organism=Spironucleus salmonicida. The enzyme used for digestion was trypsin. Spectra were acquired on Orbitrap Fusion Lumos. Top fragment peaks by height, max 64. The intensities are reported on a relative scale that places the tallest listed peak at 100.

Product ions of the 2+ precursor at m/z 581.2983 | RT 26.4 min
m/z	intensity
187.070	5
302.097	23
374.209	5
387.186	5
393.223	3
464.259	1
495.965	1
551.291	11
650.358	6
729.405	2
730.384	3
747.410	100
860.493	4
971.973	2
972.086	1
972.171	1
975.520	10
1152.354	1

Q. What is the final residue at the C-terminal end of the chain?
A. R (arginine).

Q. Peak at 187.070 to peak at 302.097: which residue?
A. That is a gap of 115.027, so it matches aspartate (D) (residue mass 115.027).

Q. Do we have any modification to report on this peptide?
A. No, none to report.

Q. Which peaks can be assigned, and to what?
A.
m/z 393.223: y3 +FAR
m/z 464.259: y4 +A
m/z 551.291: y5 +S
m/z 650.358: y6 +V
m/z 747.410: y7 +P
m/z 374.209: y7++
m/z 860.493: y8 +L
m/z 975.520: y9 +D
m/z 187.070: b2 +GE
m/z 302.097: b3 +D
m/z 729.405: y7-H2O
m/z 730.384: y7-NH3

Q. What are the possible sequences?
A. GEDLPVSAFAR
Confidence: 0.99

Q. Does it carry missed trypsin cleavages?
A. Missed cleavages: none.

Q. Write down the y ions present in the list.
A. y3, y4, y5, y6, y7, y8 and y9.

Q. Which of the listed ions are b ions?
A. b2 and b3.

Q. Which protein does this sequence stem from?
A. Pyruvate-flavodoxin oxidoreductase 4 (SS50377_12070, K7R8N0), residues 664 to 674.